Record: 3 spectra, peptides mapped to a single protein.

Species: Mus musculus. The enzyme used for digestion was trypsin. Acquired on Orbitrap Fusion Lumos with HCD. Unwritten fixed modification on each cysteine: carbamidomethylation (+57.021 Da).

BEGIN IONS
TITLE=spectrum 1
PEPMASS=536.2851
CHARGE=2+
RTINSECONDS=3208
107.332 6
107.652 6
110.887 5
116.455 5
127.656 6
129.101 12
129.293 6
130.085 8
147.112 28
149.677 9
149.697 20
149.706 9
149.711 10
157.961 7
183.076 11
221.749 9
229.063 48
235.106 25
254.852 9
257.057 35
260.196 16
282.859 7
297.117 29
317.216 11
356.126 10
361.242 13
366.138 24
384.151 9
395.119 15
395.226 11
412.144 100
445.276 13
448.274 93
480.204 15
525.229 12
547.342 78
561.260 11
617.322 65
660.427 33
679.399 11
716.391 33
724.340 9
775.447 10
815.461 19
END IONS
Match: (-17.03)-QANDLVSTLK - very strong, 99%
Fragment ions: 147.112 [y1], 260.196 [y2], 361.242 [y3], 448.274 [y4], 547.342 [y5], 660.427 [y6], 775.447 [y7], 183.076 [b2], 297.117 [b3], 412.144 [b4], 525.229 [b5], 129.101 [y1-H2O], 130.085 [y1-NH3], 395.119 [b4-NH3], 384.151 [a4]

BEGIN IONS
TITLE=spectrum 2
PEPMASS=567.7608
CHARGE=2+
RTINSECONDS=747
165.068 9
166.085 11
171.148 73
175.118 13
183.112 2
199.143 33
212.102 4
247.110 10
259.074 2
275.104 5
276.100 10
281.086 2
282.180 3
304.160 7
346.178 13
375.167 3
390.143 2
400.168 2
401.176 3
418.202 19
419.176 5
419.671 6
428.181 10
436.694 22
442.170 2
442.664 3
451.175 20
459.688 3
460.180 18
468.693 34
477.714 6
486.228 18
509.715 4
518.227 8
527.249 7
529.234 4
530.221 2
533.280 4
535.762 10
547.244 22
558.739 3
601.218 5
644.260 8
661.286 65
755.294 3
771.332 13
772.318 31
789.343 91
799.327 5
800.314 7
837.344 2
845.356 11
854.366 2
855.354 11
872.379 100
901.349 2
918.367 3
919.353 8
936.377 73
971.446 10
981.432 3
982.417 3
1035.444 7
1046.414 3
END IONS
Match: VVM(+15.99)QNENER - very strong, 99%
Fragment ions: 175.118 [y1], 304.160 [y2], 418.202 [y3], 547.244 [y4], 661.286 [y5], 789.343 [y6], 936.377 [y7], 468.693 [y7 2+], 1035.444 [y8], 518.227 [y8 2+], 199.143 [b2], 346.178 [b3], 401.176 [y3-NH3], 529.234 [y4-H2O], 530.221 [y4-NH3], 644.260 [y5-NH3], 771.332 [y6-H2O], 772.318 [y6-NH3], 872.379 [y7-CH4SO], 918.367 [y7-H2O], 919.353 [y7-NH3], 436.694 [y7-CH4SO 2+], 459.688 [y7-H2O 2+], 460.180 [y7-NH3 2+], 971.446 [y8-CH4SO], 486.228 [y8-CH4SO 2+], 509.715 [y8-NH3 2+], 282.180 [b3-CH4SO], 171.148 [a2], 535.762 [p-CH4SO 2+], 247.110 [int. VM(+15.99)], 276.100 [int. M(+15.99)Q], 375.167 [int. VM(+15.99)Q], 390.143 [int. M(+15.99)QN]

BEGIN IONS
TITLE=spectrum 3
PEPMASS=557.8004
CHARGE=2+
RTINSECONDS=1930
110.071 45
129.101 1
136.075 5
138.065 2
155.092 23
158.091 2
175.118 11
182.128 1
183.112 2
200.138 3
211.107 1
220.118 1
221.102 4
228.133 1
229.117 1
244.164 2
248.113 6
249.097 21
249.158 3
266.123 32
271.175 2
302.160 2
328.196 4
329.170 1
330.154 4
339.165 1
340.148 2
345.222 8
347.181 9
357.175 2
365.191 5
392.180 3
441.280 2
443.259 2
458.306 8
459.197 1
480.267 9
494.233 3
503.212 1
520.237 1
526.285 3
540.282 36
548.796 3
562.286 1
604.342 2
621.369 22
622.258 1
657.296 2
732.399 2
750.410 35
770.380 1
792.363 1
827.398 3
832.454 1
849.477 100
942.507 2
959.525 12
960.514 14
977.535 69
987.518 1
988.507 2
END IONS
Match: HQVEYLGLR - very strong, 99%
Fragment ions: 175.118 [y1], 345.222 [y3], 458.306 [y4], 621.369 [y5], 750.410 [y6], 849.477 [y7], 977.535 [y8], 266.123 [b2], 365.191 [b3], 494.233 [b4], 657.296 [b5], 770.380 [b6], 827.398 [b7], 158.091 [y1-NH3], 271.175 [y2-NH3], 328.196 [y3-NH3], 441.280 [y4-NH3], 604.342 [y5-NH3], 732.399 [y6-H2O], 832.454 [y7-NH3], 959.525 [y8-H2O], 960.514 [y8-NH3], 480.267 [y8-H2O 2+], 248.113 [b2-H2O], 249.097 [b2-NH3], 347.181 [b3-H2O], 548.796 [p-H2O 2+], 200.138 [int. QV-CO], 211.107 [int. VE-H2O], 228.133 [int. QV], 229.117 [int. VE], 339.165 [int. QVE-H2O], 357.175 [int. QVE], 392.180 [int. VEY], 520.237 [int. QVEY], 110.071 [imm(H)], 136.075 [imm(Y)]

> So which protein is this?
Unconventional myosin-If (Myo1f, P70248).

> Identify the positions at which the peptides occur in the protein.
VVMQNENER (197-205), QANDLVSTLK (566-575), HQVEYLGLR (603-611).

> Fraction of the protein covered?
28 of 1099 residues, which is 3%.